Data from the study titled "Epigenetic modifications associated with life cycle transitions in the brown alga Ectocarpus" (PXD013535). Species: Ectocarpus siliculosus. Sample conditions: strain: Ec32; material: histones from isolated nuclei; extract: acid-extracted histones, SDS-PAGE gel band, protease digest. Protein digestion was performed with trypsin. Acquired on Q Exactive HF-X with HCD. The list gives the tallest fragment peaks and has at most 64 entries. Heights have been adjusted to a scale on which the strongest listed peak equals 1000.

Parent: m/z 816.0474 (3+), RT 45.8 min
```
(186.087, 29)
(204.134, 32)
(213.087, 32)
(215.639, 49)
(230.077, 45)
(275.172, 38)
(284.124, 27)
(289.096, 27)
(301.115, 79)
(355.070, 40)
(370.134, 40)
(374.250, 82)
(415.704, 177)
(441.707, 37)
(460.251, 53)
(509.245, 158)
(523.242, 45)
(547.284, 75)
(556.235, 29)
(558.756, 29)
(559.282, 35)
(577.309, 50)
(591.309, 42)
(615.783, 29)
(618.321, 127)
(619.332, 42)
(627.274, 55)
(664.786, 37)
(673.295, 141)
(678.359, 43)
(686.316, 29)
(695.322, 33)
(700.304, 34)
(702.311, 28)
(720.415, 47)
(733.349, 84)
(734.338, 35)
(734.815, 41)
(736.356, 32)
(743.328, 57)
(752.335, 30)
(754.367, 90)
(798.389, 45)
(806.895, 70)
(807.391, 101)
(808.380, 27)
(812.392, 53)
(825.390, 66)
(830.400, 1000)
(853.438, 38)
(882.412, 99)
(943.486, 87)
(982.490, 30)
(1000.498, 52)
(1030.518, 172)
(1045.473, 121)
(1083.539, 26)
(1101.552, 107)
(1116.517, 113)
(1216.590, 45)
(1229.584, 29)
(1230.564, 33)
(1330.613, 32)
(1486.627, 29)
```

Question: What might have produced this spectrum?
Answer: AGPHTITM[+15.9949]GYANDASLPDASGGAAGK, probability 0.99

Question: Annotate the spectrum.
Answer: 186.087 (int. AN); 204.134 (y2); 213.087 (int. PD); 230.077 (int. ND); 275.172 (y3); 284.124 (int. PDA); 301.115 (int. AND); 415.704 (y10(2+)); 441.707 (b9(2+)); 460.251 (y6); 523.242 (b10(2+)); 547.284 (y7); 558.756 (b11(2+)); 577.309 (b6); 615.783 (b12(2+)); 618.321 (y8); 664.786 (b13-NH3(2+)); 673.295 (b13(2+)); 678.359 (b7); 700.304 (b14-NH3(2+)); 733.349 (y9); 743.328 (b15-H2O(2+)); 752.335 (b15(2+)); 807.391 (b8-H2O); 812.392 (y10-H2O); 825.390 (b8); 830.400 (y10); 882.412 (b9); 943.486 (y11); 1030.518 (y12); 1045.473 (b10); 1083.539 (y13-H2O); 1101.552 (y13); 1116.517 (b11); 1216.590 (y14); 1230.564 (b12); 1330.613 (y15); 1486.627 (b15-NH3)

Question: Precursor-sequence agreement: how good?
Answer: Against the calculated m/z of 816.0483, the error is -1.1 ppm.